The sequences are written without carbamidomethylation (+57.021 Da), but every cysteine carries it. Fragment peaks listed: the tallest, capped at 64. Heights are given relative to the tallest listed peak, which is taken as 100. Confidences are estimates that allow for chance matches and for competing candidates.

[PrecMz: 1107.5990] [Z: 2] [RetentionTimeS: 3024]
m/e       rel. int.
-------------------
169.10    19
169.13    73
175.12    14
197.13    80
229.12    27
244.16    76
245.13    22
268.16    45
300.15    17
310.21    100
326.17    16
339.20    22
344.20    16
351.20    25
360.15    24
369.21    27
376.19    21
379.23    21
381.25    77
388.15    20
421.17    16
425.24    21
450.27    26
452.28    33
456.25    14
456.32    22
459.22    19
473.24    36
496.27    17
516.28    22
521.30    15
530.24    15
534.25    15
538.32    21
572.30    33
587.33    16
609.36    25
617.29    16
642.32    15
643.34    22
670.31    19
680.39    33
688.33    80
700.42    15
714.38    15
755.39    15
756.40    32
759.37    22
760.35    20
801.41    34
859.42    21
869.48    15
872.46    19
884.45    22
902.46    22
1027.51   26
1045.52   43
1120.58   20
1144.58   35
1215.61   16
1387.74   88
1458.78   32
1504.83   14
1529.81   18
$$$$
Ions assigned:
* 244.16 = y2
* 587.33 = y5
* 700.42 = y6
* 872.46 = y8
* 1120.58 = y10
* 1387.74 = y13
* 1458.78 = y14
* 1529.81 = y15
* 229.12 = b2
* 376.19 = b3
* 473.24 = b4
* 572.30 = b5
* 756.40 = y15-H2O^2
* 268.16 = internal PAV
* 310.21 = internal PVL
* 339.20 = internal APAV
* 344.20 = internal FPV
* 360.15 = internal DFP
* 369.21 = internal PAVT
* 381.25 = internal PVLA
* 421.17 = internal TFGD
* 452.28 = internal PVLAA
* 459.22 = internal DFPV
* 516.28 = internal PAVTF
Proposed peptides:
1) LDFPVLAAPAVTFGDITE[Methyl]VPK (confidence 85%)
Modifications: methylation on E18 | Theoretical neutral mass: 2213.1984 Da | Precursor error: -6.7 ppm | Explained intensity: 45% | Protein: RagB/SusD domain protein (Fjoh_0404, A5FMX2)

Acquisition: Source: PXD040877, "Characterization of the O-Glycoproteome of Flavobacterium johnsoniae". The sample comes from Flavobacterium johnsoniae UW101. Sample details: strain: UW101; material: soluble fraction; extract: SDS-PAGE gel bands, trypsin digest. The proteins were cleaved with trypsin. Acquisition was done on Orbitrap Fusion Lumos.